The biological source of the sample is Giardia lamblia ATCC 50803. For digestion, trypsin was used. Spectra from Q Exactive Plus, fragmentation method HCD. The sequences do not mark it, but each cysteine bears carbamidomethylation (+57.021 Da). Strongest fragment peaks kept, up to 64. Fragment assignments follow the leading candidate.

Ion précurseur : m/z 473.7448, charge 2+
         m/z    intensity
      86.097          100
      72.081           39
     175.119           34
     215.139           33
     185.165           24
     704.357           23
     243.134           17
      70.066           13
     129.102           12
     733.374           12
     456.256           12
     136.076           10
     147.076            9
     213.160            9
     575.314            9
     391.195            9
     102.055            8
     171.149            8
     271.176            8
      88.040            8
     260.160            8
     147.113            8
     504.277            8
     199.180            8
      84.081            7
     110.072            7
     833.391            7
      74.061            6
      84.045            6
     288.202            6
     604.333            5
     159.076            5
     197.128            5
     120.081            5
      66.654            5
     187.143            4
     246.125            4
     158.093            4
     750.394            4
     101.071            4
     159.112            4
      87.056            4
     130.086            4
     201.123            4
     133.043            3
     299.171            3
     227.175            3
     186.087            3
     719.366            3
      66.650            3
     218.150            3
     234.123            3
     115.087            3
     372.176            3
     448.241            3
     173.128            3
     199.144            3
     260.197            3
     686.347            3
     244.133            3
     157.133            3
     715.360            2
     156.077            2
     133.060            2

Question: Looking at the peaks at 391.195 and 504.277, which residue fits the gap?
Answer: The separation is 113.082, consistent with leucine or isoleucine (L/I) at residue mass 113.084.

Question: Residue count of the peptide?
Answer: Peptide length = 8 residues.

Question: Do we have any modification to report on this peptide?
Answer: No, there is none to report.

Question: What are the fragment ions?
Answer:
m/z 175.119: y1 +R
m/z 391.195: y3 +SE
m/z 504.277: y4 +L
m/z 575.314: y5 +A
m/z 704.357: y6 +E
m/z 833.391: y7 +E
m/z 243.134: b2 +LE
m/z 372.176: b3 +E
m/z 158.093: y1-NH3
m/z 686.347: y6-H2O
m/z 215.139: a2
m/z 173.128: internal-LS-CO
m/z 201.123: internal-LS
m/z 84.045: imm(E-H2O)
m/z 86.097: imm(L/I)
m/z 102.055: imm(E)

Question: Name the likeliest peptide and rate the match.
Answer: LEEALSER
Reliability: 0.99

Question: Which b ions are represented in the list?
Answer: b2 and b3.

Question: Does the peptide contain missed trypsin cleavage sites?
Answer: It has none.

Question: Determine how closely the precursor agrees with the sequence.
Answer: The calculated value is m/z 473.7456, and the resulting error is -1.8 ppm.